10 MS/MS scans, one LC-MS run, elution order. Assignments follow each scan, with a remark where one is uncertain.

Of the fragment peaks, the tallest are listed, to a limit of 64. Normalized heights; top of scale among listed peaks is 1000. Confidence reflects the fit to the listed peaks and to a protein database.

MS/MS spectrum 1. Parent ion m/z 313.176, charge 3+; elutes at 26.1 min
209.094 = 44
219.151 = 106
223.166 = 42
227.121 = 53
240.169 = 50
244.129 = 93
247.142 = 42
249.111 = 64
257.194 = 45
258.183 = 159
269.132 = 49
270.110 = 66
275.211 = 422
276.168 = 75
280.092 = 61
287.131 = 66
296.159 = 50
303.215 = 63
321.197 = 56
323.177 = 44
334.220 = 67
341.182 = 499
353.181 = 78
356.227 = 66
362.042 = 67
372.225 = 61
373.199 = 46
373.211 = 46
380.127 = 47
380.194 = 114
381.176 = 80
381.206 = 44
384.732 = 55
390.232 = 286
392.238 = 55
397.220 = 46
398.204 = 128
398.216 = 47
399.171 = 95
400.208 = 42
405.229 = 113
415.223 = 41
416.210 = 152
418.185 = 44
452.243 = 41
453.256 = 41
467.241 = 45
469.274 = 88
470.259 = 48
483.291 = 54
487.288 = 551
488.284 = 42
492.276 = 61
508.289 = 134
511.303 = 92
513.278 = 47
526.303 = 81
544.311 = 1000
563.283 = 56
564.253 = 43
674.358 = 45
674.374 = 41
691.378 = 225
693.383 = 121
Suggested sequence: FVGFPDKK (low, 40%) / FVFGPDKK (very low, 20%)
What each peak is, taking the likeliest candidate: 219.151 a2, 247.142 b2, 258.183 y2-NH3, 275.211 y2, 276.168 a3, 341.182 internal-PDK, 372.225 y3-H2O, 373.211 y3-NH3, 390.232 y3, 469.274 y4-H2O, 470.259 y4-NH3, 487.288 y4, 674.358 y6-NH3, 691.378 y6

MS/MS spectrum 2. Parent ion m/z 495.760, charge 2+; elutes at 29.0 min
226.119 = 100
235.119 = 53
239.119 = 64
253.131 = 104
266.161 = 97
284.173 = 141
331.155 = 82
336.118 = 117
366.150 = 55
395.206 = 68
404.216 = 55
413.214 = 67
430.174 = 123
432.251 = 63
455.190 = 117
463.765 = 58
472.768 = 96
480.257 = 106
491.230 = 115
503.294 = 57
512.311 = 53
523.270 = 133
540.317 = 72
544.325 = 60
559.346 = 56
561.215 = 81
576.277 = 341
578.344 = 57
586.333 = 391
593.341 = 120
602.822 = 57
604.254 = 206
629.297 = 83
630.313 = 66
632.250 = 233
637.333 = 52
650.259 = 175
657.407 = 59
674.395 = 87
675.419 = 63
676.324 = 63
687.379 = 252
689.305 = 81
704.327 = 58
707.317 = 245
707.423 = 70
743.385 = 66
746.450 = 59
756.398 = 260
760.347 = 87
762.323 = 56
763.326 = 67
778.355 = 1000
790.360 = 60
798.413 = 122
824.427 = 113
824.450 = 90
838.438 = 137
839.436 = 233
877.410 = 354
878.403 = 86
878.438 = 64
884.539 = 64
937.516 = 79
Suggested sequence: LVAMYEHK (very high, 99%)
What each peak is: 266.161 y2-H2O, 284.173 y2, 366.150 internal-AMY, 395.206 y3-H2O, 413.214 y3, 430.174 internal-YEH, 561.215 internal-MYEH, 576.277 y4, 689.305 y5-H2O, 707.317 y5, 760.347 y6-H2O, 778.355 y6

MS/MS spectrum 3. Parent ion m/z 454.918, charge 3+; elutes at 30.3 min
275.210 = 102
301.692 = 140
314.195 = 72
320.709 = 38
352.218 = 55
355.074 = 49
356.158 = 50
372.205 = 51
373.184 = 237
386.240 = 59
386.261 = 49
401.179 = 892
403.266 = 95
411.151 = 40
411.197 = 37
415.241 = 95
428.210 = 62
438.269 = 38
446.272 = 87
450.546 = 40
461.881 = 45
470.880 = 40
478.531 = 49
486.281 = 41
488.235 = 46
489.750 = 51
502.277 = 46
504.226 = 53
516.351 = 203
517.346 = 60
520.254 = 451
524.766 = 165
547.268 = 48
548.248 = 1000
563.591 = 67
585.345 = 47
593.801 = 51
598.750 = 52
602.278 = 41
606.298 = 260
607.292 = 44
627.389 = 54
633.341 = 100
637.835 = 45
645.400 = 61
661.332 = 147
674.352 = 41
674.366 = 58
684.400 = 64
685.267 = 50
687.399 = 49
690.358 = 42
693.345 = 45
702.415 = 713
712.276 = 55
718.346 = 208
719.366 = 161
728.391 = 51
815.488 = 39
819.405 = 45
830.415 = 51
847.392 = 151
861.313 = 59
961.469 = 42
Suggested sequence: RN(+0.98)EFLGELQKK (very high, 98%)
What each peak is: 275.210 y2, 314.195 y5-H2O^2, 373.184 a3, 386.240 y3-NH3, 401.179 b3, 403.266 y3, 516.351 y4, 520.254 a4, 548.248 b4, 627.389 y5-H2O, 645.400 y5, 661.332 b5, 684.400 y6-H2O, 690.358 a6, 702.415 y6, 718.346 b6, 815.488 y7, 819.405 a7, 847.392 b7

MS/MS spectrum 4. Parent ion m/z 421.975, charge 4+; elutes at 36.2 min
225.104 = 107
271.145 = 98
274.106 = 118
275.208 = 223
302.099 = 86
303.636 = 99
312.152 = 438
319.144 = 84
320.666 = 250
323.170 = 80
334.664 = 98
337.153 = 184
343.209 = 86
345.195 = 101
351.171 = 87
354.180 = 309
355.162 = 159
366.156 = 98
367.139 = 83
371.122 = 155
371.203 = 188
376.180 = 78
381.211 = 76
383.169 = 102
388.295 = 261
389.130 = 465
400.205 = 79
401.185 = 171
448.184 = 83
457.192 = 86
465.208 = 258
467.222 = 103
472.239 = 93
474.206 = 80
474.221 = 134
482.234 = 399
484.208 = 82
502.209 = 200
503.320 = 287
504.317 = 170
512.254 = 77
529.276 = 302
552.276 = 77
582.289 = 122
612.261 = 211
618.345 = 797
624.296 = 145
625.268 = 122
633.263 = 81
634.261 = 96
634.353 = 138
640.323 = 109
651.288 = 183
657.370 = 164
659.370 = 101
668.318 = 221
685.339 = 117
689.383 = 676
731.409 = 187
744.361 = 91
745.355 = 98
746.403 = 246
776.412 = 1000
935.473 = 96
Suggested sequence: (-18.01)-EKNQWQLSADDLKK (moderate, 75%)
What each peak is: 274.106 internal-SAD, 275.208 y2, 302.099 internal-ADD, 334.664 b5^2, 337.153 b3-NH3, 345.195 y6^2, 354.180 b3, 371.203 internal-KNQ, 388.295 y3, 389.130 internal-SADD, 465.208 b4-NH3, 472.239 internal-DDLK, 482.234 b4, 503.320 y4, 618.345 y5, 640.323 a5, 651.288 b5-NH3, 668.318 b5, 689.383 y6, 776.412 y7

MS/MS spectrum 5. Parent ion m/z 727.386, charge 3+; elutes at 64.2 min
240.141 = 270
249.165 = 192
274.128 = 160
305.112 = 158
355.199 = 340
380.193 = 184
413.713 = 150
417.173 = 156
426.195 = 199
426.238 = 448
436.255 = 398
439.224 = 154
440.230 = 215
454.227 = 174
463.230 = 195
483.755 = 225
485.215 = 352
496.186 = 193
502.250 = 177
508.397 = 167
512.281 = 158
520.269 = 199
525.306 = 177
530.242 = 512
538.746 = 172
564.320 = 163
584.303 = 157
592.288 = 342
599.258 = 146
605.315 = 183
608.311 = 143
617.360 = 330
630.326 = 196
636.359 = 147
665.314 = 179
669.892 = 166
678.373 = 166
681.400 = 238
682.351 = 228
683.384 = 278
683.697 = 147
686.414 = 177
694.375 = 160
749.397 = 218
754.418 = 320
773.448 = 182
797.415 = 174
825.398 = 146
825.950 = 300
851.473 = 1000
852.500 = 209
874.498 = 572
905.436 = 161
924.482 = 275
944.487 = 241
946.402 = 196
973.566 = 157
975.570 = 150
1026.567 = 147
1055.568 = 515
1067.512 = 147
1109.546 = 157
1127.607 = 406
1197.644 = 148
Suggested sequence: AGC(+71.04)NIPVASVAAGFPAGQTHLK (high, 90%)
What each peak is: 355.199 internal-PVAS, 426.238 y8^2, 525.306 internal-PVASVA, 530.242 b5, 592.288 internal-PAGQTH, 683.384 y6, 754.418 y7, 825.950 y17^2, 851.473 y8, 1055.568 y10, 1197.644 y12

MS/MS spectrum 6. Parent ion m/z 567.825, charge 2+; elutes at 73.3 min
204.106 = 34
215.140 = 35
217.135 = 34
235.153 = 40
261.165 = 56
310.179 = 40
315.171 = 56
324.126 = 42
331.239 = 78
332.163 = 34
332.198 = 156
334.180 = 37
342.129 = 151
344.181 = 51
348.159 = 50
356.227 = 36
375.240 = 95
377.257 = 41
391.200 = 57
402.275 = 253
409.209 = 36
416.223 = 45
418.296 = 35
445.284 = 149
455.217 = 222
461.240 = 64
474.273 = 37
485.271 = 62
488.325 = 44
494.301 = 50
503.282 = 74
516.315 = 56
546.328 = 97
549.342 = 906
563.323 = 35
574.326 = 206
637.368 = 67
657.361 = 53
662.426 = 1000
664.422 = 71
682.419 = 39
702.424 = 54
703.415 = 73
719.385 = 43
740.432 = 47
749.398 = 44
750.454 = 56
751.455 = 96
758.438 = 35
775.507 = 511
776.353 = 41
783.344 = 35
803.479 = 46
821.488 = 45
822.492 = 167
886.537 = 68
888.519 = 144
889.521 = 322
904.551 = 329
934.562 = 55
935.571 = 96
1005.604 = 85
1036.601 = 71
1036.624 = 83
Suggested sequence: ETELIFALAK (very high, 99%)
What each peak is: 331.239 y3, 332.198 internal-IFA, 342.129 b3-H2O, 344.181 internal-TEL, 402.275 y4, 445.284 internal-LIFA, 455.217 b4-H2O, 494.301 y9-H2O^2, 549.342 y5, 662.426 y6, 775.507 y7, 886.537 y8-H2O, 904.551 y8, 1005.604 y9

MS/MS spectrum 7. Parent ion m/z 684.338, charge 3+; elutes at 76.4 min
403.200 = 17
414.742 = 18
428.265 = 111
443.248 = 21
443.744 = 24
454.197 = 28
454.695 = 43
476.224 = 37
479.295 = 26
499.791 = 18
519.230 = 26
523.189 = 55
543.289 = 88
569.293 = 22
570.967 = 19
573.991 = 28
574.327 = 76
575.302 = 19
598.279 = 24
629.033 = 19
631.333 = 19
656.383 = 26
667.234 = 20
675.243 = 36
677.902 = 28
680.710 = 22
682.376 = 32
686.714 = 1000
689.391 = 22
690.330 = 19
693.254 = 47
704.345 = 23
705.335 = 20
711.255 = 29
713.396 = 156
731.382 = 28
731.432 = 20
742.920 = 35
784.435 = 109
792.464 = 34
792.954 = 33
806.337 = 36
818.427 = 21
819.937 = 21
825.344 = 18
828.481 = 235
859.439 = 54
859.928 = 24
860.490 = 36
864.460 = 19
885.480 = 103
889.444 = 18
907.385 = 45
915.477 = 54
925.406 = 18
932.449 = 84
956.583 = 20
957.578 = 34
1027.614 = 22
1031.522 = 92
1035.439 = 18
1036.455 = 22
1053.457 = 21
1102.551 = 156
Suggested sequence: KAC(+47.98)GDSTLTQITAGLDPVGR (moderate, 70%)
What each peak is: 428.265 y4, 443.248 y9^2, 454.197 b9-H2O^2, 454.695 b9-NH3^2, 499.791 y10^2, 523.189 b5, 543.289 y5, 656.383 y6, 693.254 b7-H2O, 711.255 b7, 713.396 y7, 784.435 y8, 806.337 b8-H2O, 885.480 y9, 907.385 b9-H2O, 925.406 b9, 1035.439 b10-H2O, 1053.457 b10

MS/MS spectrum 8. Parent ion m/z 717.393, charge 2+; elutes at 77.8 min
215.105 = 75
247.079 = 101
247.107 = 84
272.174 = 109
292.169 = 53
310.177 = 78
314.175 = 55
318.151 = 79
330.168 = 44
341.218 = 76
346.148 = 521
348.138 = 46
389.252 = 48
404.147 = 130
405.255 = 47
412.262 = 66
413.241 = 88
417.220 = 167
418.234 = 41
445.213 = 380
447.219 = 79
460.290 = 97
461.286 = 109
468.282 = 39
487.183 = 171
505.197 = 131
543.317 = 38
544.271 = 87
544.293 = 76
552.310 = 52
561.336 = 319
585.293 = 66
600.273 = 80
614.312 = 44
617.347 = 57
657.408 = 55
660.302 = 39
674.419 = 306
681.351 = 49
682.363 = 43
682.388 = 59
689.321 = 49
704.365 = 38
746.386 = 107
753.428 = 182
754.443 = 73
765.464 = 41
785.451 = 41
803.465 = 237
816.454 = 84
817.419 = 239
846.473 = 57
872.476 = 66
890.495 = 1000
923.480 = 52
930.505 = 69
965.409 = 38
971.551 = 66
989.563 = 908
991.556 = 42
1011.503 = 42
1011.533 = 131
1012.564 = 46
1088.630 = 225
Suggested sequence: VDMVVSELTATIR (very high, 99%)
What each peak is: 215.105 b2, 318.151 a3, 330.168 internal-SEL, 346.148 b3, 389.252 y3, 417.220 a4, 445.213 b4, 460.290 y4, 561.336 y5, 674.419 y6, 785.451 y7-H2O, 803.465 y7, 872.476 y8-H2O, 890.495 y8, 971.551 y9-H2O, 989.563 y9, 1088.630 y10

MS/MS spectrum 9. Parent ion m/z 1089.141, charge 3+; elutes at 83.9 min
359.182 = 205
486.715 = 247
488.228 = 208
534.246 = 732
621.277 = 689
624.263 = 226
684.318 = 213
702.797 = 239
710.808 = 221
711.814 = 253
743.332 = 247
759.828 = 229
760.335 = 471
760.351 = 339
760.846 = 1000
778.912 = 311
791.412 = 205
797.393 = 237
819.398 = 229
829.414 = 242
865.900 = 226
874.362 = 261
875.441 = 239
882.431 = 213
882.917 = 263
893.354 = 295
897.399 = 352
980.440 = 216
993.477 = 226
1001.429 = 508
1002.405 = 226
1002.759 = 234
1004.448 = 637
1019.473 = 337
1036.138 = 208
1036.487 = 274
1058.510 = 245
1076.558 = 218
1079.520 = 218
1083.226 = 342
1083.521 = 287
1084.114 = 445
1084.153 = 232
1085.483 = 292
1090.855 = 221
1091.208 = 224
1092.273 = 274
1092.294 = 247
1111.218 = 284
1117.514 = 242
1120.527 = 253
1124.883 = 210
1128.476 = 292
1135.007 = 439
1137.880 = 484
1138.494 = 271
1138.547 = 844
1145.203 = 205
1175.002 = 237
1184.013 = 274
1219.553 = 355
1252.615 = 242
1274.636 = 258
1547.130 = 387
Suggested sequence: VSQGHN(+0.98)GDLYFSNVMLQDMQTDYSC(+71.04)NAR (low, 60%)
What each peak is: 534.246 y4, 621.277 y5, 624.263 b6, 710.808 b13^2, 760.351 b14^2, 980.440 y16^2, 1128.476 y9, 1175.002 b21-H2O^2, 1184.013 b21^2, 1219.553 b11

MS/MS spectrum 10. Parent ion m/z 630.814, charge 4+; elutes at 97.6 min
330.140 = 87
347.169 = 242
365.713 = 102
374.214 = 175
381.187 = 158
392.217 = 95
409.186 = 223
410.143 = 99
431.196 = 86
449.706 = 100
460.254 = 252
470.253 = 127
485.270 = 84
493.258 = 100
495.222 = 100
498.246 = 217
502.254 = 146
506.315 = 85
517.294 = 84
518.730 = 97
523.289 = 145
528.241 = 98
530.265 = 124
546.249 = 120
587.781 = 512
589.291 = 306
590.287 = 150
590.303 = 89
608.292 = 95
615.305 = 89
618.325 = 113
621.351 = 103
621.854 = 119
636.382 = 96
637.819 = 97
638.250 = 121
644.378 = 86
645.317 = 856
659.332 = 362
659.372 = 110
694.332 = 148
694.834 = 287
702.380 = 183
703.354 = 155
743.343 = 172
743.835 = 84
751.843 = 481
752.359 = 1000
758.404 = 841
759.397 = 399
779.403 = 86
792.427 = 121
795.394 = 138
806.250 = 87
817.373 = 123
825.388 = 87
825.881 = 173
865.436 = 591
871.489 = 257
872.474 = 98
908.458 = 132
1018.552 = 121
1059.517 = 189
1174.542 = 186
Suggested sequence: VNFHFILFN(+0.98)NVDGHLYELDGR (low, 55%) / VNFHFILFNN(+0.98)VDGHLYELDGR (low, 45%)
What each peak is, taking the likeliest candidate: 330.140 y3-NH3, 347.169 y3, 409.186 internal-VDGH, 460.254 y4, 470.253 a4, 498.246 b4, 530.265 y9^2, 546.249 internal-NFHF, 587.781 y10^2, 589.291 y5, 590.303 b15^3, 615.305 b10-H2O^2, 645.317 b5, 694.332 y12^2, 743.343 y13-NH3^2, 751.843 y13^2, 752.359 y6, 758.404 b6, 825.388 y14^2, 865.436 y7, 871.489 b7, 1018.552 b8, 1059.517 y9, 1174.542 y10

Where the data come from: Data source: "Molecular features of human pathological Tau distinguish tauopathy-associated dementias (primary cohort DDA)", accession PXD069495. Sample: Homo sapiens. The sample: material: cerebral cortex; clinical group: Alzheimer disease; extract: sarkosyl-insoluble fraction. The peptides come from proteins digested with trypsin. The mass spectrometer used for acquisition was timsTOF Pro.